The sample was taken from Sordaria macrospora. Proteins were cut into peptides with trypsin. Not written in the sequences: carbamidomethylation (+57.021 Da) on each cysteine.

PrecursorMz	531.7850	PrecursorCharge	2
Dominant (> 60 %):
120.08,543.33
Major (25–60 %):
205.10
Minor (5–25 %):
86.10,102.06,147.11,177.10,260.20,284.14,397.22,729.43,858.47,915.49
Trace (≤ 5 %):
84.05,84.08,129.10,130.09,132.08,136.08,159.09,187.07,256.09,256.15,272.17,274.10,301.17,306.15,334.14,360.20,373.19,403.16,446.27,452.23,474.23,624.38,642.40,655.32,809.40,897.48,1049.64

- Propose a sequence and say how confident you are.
  FGESVPWLK
Confidence: 0.99

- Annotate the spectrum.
  imm. F (120.08), y4 (543.33), b2 (205.10), y8 (915.49), PW internal (284.14), a2 (177.10), y6 (729.43), PWL internal (397.22), y2 (260.20), y7 (858.47), imm. E (102.06), imm. L/I (86.10), y1 (147.11), b3 (334.14), PW-CO internal (256.15), y5 (642.40), y3 (446.27), GE internal (187.07), b4-H2O (403.16), y1-NH3 (130.09), y1-H2O (129.10), GES internal (274.10), y8-H2O (897.48), GES-H2O internal (256.09), imm. E-H2O (84.05), imm. K-NH3 (84.08), a3 (306.15), imm. W (159.09), y4(2+) (272.17)

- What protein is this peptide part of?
  Uncharacterized protein (SMACR_05055, A0A8S8ZWZ1), residues 251 to 259.